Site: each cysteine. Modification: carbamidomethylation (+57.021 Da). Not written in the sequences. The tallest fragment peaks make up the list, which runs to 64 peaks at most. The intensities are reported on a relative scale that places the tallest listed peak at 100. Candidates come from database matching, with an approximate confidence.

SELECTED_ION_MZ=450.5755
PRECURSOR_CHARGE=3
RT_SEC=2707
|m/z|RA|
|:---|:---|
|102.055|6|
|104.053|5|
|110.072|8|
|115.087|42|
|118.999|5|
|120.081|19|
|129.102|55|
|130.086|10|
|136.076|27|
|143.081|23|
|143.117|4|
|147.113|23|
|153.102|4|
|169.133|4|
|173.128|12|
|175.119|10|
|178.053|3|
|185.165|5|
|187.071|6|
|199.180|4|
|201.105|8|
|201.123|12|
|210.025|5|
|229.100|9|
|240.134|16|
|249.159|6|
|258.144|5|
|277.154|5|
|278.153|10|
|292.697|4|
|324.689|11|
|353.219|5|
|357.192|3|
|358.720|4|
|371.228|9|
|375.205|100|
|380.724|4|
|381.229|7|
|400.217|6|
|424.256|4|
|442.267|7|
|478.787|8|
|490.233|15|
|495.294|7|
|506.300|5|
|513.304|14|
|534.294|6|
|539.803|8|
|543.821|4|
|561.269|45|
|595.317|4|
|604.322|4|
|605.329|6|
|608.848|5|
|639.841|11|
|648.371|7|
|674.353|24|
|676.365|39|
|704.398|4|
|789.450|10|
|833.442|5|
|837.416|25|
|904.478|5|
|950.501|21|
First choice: AAEKLYLADPMK
ID confidence: 99%
Calculated mass: 1348.7061 Da
Precursor mass error: -1.0 ppm
Cleavages seen: 11 of 11
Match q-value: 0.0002
Identified fragments:
- 102.055: immonium E
- 104.053: immonium M
- 115.087: a2
- 129.102: y1-18
- 130.086: y1-17
- 136.076: immonium Y
- 143.081: b2
- 147.113: y1
- 187.071: AD internal
- 201.105: PM-28 internal
- 229.100: PM internal
- 240.134: EK-18 internal
- 249.159: LY-28 internal
- 258.144: EK internal
- 277.154: LY internal
- 278.153: y2
- 353.219: EKL-18 internal
- 357.192: y3-18
- 371.228: EKL internal
- 375.205: y3
- 400.217: b4
- 442.267: AEKL internal
- 490.233: y4
- 495.294: b5-18
- 513.304: b5
- 534.294: EKLY internal
- 539.803: y9(2+)
- 561.269: y5
- 595.317: y10-18(2+)
- 604.322: y10(2+)
- 639.841: y11(2+)
- 648.371: a6
- 674.353: y6
- 676.365: b6
- 789.450: b7
- 837.416: y7
- 950.501: y8

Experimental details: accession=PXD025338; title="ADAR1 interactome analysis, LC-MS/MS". The sample was prepared from Homo sapiens. The study examines how the E3 ubiquitin ligase SMURF2 regulates the RNA editing enzyme ADAR1p110 and its protein-protein interactions. Tagged ADAR1p110 or MYC-tagged proteins were immunoprecipitated from transduced HEK-293T cells and the co-purified proteins were identified by LC-MS/MS. Experimental condition: strain: HEK-293T; material: cells. The protein sample was treated with trypsin for digestion. Fragment spectra were generated by HCD and measured on Q Exactive.